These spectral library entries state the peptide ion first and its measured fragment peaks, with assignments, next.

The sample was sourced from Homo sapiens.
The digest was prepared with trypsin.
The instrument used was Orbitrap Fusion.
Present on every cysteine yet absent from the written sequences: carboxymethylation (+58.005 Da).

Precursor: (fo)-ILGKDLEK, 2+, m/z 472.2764
110.071	17	?
120.081	19	?
129.102	57	y1-18
130.086	44	y1-17
136.076	12	?
147.113	48	y1
169.134	7	?
173.467	22	?
175.119	17	?
186.125	15	internal GK
187.108	10	?
197.129	12	?
199.181	9	?
201.124	9	?
227.176	8	a2
240.135	7	?
255.171	16	b2
258.146	12	y2-18
276.157	10	y2
345.198	20	y6(2+)
389.243	18	y3
396.188	6	?
401.740	27	y7(2+)
412.188	8	?
414.236	15	internal LGKD
430.195	9	?
456.319	12	?
463.274	12	prec-18(2+)
486.263	7	y4-18
504.271	24	y4
525.269	8	?
527.244	8	?
538.307	7	?
543.281	20	?
555.318	17	b5
632.366	16	y5
650.387	6	b6-18
671.375	12	y6-18
689.387	100	y6
802.463	9	?
Certainty: high